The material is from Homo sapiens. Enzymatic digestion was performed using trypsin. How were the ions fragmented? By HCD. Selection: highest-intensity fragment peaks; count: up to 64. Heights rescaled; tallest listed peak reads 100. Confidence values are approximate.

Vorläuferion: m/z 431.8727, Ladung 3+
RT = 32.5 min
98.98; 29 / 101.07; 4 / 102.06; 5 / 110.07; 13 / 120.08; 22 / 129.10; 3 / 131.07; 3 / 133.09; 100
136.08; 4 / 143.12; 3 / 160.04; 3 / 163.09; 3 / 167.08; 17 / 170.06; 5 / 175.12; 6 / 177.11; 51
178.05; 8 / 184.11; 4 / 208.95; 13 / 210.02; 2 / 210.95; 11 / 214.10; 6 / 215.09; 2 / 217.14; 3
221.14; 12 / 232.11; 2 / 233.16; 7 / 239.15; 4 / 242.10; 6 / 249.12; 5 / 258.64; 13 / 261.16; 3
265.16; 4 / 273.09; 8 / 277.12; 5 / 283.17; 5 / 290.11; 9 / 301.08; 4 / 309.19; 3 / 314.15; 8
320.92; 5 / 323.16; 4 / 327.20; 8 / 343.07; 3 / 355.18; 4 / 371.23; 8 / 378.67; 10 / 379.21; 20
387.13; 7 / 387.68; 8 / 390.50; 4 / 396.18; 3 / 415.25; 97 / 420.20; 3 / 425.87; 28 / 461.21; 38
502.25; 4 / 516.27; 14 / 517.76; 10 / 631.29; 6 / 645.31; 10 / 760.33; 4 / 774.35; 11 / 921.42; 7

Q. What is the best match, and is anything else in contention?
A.
1) QMIFEEHGFR (99%)

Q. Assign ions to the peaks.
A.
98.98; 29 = ? / 101.07; 4 = a1+ / 102.06; 5 = imm. E / 110.07; 13 = imm. H / 120.08; 22 = imm. F / 129.10; 3 = ? / 131.07; 3 = ? / 133.09; 100 = ?
136.08; 4 = ? / 143.12; 3 = ? / 160.04; 3 = ? / 163.09; 3 = ? / 167.08; 17 = ? / 170.06; 5 = ? / 175.12; 6 = y1+ / 177.11; 51 = ?
178.05; 8 = ? / 184.11; 4 = ? / 208.95; 13 = ? / 210.02; 2 = ? / 210.95; 11 = ? / 214.10; 6 = ? / 215.09; 2 = ? / 217.14; 3 = ?
221.14; 12 = ? / 232.11; 2 = a2+ / 233.16; 7 = ? / 239.15; 4 = ? / 242.10; 6 = b2-H2O+ / 249.12; 5 = ? / 258.64; 13 = y4++ / 261.16; 3 = ?
265.16; 4 = ? / 273.09; 8 = ? / 277.12; 5 = ? / 283.17; 5 = ? / 290.11; 9 = ? / 301.08; 4 = ? / 309.19; 3 = ? / 314.15; 8 = y5-H2O++
320.92; 5 = ? / 323.16; 4 = y5++ / 327.20; 8 = ? / 343.07; 3 = ? / 355.18; 4 = b3-H2O+ / 371.23; 8 = ? / 378.67; 10 = y6-H2O++ / 379.21; 20 = y3+
387.13; 7 = ? / 387.68; 8 = y6++ / 390.50; 4 = ? / 396.18; 3 = ? / 415.25; 97 = ? / 420.20; 3 = ? / 425.87; 28 = parent-H2O+++ / 461.21; 38 = y7++
502.25; 4 = b4-H2O+ / 516.27; 14 = y4+ / 517.76; 10 = y8++ / 631.29; 6 = b5-H2O+ / 645.31; 10 = y5+ / 760.33; 4 = b6-H2O+ / 774.35; 11 = y6+ / 921.42; 7 = y7+

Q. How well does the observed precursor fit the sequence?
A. Error in ppm: -0.7 (calculated m/z 431.8730).

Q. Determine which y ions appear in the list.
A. y1, y3, y4, y5, y6, y7 and y8.